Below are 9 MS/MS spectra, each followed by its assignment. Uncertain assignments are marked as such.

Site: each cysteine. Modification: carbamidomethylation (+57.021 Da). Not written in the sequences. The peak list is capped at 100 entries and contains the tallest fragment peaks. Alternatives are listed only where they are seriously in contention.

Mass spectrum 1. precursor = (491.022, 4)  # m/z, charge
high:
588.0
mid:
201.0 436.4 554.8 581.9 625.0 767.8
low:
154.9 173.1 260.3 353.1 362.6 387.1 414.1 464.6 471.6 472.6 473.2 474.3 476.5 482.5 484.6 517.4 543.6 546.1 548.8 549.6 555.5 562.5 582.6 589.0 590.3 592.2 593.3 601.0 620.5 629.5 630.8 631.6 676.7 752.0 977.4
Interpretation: unidentified
Measured neutral mass: 1960.059 Da

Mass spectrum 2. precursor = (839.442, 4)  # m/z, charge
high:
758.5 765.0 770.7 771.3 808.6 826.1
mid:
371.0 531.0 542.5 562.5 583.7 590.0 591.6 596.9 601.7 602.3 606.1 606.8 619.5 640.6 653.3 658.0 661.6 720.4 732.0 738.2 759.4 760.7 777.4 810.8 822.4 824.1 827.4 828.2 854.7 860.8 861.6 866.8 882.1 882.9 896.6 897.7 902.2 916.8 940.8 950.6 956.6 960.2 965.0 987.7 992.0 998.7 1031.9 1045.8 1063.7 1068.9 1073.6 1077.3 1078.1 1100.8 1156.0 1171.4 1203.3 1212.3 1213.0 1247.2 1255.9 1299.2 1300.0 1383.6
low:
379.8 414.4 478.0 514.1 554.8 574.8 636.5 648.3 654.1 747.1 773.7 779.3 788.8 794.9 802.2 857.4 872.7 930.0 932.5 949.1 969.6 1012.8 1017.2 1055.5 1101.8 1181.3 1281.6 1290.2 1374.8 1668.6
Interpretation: none found
Measured neutral mass: 3353.739 Da

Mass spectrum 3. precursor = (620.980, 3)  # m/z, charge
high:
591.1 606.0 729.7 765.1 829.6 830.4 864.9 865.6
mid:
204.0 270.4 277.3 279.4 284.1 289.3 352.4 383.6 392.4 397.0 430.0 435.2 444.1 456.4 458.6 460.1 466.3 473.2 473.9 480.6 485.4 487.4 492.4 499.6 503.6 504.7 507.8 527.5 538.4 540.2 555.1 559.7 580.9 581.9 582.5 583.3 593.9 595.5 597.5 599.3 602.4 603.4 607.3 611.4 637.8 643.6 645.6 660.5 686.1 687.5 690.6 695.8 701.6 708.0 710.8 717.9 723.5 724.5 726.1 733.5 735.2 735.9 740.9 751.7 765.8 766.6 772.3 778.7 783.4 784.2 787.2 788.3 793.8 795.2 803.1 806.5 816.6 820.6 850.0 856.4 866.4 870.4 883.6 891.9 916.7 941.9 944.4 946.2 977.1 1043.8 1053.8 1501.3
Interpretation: MAEASLTIVSHEEALMK selected as M+1 - 99%
Elemental formula: C79H134N20O27S2
Explained intensity: 22%
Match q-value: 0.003
Measured neutral mass: 1859.918 Da (M+1 peak)
Ion assignments: 591.1 [y5], 944.4 [y8 +SHE], 1043.8 [y9 +V], 686.1 [y12²⁺ +LTI], 729.7 [y13²⁺ +S], 765.1 [y14²⁺ +A], 829.6 [y15²⁺ +E], 864.9 [y16²⁺ +A], 603.4 [b6], 916.7 [b9 +TIV]

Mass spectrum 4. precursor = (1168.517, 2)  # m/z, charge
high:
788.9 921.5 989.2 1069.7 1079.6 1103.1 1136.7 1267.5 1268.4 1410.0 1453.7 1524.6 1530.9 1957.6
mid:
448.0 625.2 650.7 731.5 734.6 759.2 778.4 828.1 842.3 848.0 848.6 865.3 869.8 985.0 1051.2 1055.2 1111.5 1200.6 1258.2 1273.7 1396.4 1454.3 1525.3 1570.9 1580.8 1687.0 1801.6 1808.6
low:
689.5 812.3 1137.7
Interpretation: NIGEN[+0.9840]GLLAGEMGNAEDDSTEAK - 90%; alternatively N[+0.9840]IGENGLLAGEMGNAEDDSTEAK - 5%
Same sequence; the site is what is uncertain.
Elemental formula: C93H150N26O42S
Explained intensity: 44%
Measured neutral mass: 2335.019 Da
Ion assignments, taking the likeliest candidate: 650.7 [y6], 1079.6 [y10], 1136.7 [y11 +G], 1267.5 [y12 +M], 1396.4 [y13 +E], 1453.7 [y14 +G], 1524.6 [y15 +A], 1055.2 [y21²⁺], 1111.5 [y22²⁺ +I], 812.3 [b8], 1069.7 [b11 +AGE], 1200.6 [b12 +M], 1687.0 [b17], 1137.7 [y11 M+1], 1268.4 [y12 M+1]

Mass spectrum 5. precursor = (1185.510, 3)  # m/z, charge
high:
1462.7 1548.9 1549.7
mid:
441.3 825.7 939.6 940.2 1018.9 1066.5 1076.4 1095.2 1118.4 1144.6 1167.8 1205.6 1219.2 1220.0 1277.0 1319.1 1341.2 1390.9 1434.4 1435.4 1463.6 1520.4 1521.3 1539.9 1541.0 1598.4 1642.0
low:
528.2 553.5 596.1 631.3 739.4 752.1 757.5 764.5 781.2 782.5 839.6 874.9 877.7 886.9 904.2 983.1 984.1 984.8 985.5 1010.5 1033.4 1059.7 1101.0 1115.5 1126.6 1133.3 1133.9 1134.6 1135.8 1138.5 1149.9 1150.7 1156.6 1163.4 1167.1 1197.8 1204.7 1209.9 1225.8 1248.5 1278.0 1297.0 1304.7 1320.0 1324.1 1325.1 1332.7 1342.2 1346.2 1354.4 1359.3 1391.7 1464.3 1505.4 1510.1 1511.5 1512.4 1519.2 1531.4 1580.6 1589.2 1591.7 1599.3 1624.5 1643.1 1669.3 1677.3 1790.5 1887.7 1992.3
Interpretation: SNASVGN[+0.9840]GSVEDANTDASEVSKDDAGPASEEEKSEA - 95%
Elemental formula: C139H220N40O69
Explained intensity: 52%
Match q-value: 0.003
Protein match: WPP domain-containing protein 2 (WPP2, Q9C500)
Location: 145-180
Protein's organism: Arabidopsis thaliana
Measured neutral mass: 3553.508 Da
Ion assignments: 1076.4 [y10], 1204.7 [y12 +AG], 825.7 [y16²⁺], 939.6 [y18²⁺ +EV], 983.1 [y19²⁺ +S], 1126.6 [y22²⁺ +TDA], 1219.2 [y24²⁺ +AN], 1277.0 [y25²⁺ +D], 1341.2 [y26²⁺ +E], 1390.9 [y27²⁺ +V], 1462.7 [y29²⁺ +GS], 1520.4 [y30²⁺ +N[+0.9840]], 1548.9 [y31²⁺ +G], 1598.4 [y32²⁺ +V], 1642.0 [y33²⁺ +S], 1095.2 [y33³⁺], 631.3 [b7], 1115.5 [y11-H2O], 1539.9 [y31-H2O²⁺], 1167.8 [b24-NH3²⁺], 1434.4 [y14 or y28²⁺]

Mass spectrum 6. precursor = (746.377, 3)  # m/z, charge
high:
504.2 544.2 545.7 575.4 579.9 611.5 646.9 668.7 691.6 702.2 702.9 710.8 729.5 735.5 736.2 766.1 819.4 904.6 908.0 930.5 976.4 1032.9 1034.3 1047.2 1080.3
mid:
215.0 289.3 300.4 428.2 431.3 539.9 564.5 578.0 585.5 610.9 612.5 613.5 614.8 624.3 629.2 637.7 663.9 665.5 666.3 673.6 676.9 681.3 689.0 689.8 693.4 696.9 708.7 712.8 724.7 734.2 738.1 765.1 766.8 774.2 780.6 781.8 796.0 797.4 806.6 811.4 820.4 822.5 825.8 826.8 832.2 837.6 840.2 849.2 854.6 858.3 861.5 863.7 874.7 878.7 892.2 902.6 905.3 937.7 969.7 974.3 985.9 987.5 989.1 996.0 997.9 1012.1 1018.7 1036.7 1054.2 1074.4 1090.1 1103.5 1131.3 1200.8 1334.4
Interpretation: SIFETPRAPSTSEISEIEDK selected as M+1 - 90%
Elemental formula: C96H154N24O37
Explained intensity: 9%
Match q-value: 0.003
Measured neutral mass: 2236.109 Da (M+1 peak)
Ion assignments: 504.2 [y4], 781.8 [y14²⁺], 1018.7 [y18²⁺], 902.6 [b8], 544.2 [b10²⁺ +PS], 702.2 [b13²⁺ +TSE]

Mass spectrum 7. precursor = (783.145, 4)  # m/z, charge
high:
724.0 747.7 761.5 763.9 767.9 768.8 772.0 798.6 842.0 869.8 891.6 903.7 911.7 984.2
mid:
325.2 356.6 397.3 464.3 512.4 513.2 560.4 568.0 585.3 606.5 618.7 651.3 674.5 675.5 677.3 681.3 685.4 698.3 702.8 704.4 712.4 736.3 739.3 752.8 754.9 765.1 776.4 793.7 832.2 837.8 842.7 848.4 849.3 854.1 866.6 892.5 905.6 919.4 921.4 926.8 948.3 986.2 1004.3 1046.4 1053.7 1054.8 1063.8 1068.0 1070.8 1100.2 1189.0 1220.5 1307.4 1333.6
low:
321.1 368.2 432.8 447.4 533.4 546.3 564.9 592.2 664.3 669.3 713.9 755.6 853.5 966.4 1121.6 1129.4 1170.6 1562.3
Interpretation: LIEEEAYGVASNAVSSDDDGIKILELYSK selected as M+1 - 85%
Elemental formula: C137H218N32O51
Explained intensity: 26%
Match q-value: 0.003
Measured neutral mass: 3128.551 Da (M+1 peak)
Ion assignments: 397.3 [y3 +YSK], 754.9 [y13²⁺], 798.6 [y14²⁺ +S], 842.0 [y15²⁺ +S], 891.6 [y16²⁺ +V], 618.7 [y17³⁺ +A], 984.2 [y18²⁺ +N], 761.5 [y22³⁺], 685.4 [b6], 1004.3 [b9 +YGV], 674.5 [b13²⁺], 724.0 [b14²⁺ +V], 1189.0 [b23²⁺]

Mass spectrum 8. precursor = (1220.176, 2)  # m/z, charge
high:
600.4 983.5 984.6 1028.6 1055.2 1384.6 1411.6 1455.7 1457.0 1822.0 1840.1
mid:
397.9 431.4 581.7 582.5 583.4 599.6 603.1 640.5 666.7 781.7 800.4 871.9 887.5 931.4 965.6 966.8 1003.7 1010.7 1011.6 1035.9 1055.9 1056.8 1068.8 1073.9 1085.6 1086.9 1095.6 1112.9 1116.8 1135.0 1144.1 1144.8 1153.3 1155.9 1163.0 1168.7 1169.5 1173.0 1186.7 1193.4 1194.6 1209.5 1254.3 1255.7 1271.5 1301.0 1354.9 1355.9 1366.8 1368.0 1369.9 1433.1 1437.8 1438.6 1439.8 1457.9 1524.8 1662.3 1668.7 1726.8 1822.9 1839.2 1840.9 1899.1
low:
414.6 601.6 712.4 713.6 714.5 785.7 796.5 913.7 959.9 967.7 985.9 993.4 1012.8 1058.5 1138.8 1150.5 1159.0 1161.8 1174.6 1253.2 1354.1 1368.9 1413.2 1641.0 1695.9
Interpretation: DLNVVGFGLIGWLAPSSIPAIN[+0.9840]GK - 70%
Measured neutral mass: 2438.337 Da
Ion assignments: 600.4 [y6], 713.6 [y7 +I], 800.4 [y8 +S], 984.6 [y10 +PS], 1168.7 [y12 +LA], 1354.9 [y13 +W], 1411.6 [y14 +G], 1524.8 [y15 +I], 1899.1 [y19], 1163.0 [y23²⁺], 1028.6 [b10], 1085.6 [b11 +G], 1271.5 [b12 +W], 1384.6 [b13 +L], 1455.7 [b14 +A], 1726.8 [b17 +PSS], 1840.1 [b18 +I], 1010.7 [b10-H2O], 1366.8 [b13-H2O], 1437.8 [b14-H2O], 1822.0 [b18-H2O], 601.6 [y6 M+1], 1355.9 [y13 M+1], 1822.9 [b18-H2O M+1], 1840.9 [b18 M+1]

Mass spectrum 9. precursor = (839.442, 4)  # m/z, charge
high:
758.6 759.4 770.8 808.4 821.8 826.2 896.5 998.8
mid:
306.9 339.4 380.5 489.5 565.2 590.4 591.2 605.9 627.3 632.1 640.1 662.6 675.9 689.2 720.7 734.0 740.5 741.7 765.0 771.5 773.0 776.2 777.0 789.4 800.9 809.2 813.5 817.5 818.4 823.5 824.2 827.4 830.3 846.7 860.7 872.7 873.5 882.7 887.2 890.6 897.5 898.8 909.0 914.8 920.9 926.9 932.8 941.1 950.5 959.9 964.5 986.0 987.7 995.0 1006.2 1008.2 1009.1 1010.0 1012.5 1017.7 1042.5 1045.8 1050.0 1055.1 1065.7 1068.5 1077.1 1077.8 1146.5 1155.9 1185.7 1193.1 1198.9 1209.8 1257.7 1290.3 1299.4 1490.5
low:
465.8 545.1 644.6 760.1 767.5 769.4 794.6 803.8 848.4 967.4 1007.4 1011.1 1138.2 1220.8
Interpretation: not identified
Measured neutral mass: 3353.739 Da

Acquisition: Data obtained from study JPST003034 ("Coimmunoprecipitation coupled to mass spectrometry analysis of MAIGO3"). The sample was obtained from Arabidopsis thaliana. Coimmunoprecipitation of GFP-MAIGO3 from Arabidopsis, followed by LC-MS/MS on an LTQ Orbitrap. Proteins were proteolysed with trypsin. The instrument in this experiment was LTQ Orbitrap. Fragments were measured at unit resolution, so match them within 0.5 m/z.